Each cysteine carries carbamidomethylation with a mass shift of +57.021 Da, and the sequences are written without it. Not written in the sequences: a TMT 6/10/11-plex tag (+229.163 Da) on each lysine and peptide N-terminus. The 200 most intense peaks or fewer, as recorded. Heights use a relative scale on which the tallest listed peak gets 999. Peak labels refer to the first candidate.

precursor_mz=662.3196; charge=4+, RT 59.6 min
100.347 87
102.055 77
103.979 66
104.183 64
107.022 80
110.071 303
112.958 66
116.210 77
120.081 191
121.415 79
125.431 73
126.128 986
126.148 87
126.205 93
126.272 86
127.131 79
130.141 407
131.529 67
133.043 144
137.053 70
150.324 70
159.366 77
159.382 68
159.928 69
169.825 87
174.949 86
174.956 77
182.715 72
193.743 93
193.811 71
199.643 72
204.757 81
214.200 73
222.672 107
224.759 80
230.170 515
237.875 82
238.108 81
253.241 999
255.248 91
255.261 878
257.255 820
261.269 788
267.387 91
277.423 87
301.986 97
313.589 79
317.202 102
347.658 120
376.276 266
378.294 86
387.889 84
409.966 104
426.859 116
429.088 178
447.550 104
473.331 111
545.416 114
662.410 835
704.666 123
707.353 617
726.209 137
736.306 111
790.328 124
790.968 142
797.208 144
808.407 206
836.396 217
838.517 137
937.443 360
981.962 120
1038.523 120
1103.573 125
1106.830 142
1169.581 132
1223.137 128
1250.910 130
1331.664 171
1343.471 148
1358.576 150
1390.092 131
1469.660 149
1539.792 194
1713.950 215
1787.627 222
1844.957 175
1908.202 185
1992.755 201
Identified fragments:
imm(E) 102.06
imm(H) 110.07
imm(F) 120.08
reporter ion 126.13
reporter ion 127.13
reporter ion 130.14
imm(C(cam)) 133.04
tag ion 230.17
b1 317.20
y1 376.28
b4 707.35
a5 808.41
b5 836.40
b6 937.44
Candidates, best first:
- SQFDETCM[Oxidation]NHEKECK	90%
Formula: C101[13C]12H179N26[15N]3O37S3; Precursor mass error: +0.0 ppm; Share of listed intensity explained: 27%; Species: Mytilus galloprovincialis; Measured neutral mass: 2645.249 Da; Order taken from the database: Q2-D4, C7-C14

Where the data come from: This sample is of Mytilus galloprovincialis origin. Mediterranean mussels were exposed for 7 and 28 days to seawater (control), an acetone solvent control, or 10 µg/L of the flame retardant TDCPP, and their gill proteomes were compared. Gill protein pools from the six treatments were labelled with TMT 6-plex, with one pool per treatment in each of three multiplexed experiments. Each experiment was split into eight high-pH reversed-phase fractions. Conditions of this sample: run type: fraction series; material: gills; mixed conditions: control, solvent control (acetone) and TDCPP 10 µg/L at 7 and 28 days; extract: high pH reversed-phase peptide fraction; fraction: fraction 3. Protein digestion was performed with trypsin. Instrument of acquisition: LTQ Orbitrap Elite.